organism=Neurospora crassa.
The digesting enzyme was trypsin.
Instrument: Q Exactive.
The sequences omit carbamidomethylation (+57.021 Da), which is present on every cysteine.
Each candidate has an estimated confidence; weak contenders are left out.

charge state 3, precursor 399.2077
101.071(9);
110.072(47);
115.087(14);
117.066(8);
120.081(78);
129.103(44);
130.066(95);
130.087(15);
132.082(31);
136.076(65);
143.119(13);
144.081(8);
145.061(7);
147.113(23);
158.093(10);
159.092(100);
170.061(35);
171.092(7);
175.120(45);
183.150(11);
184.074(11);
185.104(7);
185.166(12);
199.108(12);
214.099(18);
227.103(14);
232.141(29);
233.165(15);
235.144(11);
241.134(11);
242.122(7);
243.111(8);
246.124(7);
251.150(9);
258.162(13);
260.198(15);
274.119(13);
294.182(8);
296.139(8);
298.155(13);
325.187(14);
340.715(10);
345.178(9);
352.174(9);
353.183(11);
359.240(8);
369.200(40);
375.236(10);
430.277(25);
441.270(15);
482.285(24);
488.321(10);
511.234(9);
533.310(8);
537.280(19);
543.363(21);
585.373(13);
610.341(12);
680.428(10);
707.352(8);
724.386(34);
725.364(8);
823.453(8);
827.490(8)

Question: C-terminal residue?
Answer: Arginine, R.

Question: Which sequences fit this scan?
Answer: WWVNQLHGR 0.99

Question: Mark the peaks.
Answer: 101.07 [immonium Q], 110.07 [immonium H], 158.09 [y1-NH3], 159.09 [immonium W], 175.12 [y1], 185.10 [y3++], 232.14 [y2], 352.17 [y3-NH3], 369.20 [y3], 482.29 [y4], 610.34 [y5], 724.39 [y6], 823.45 [y7]

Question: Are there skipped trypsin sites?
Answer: No missed cleavages.

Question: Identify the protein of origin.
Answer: RNA-binding protein (NCU04273, Q1K795), residues 401 to 409.

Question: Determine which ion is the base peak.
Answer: The ion immonium W gives the peak at m/z 159.092; it corresponds to the immonium ion of tryptophan.

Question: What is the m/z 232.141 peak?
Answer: At m/z 232.141 the ion is y2, which denotes the last 2 residues (GR), charge 1+.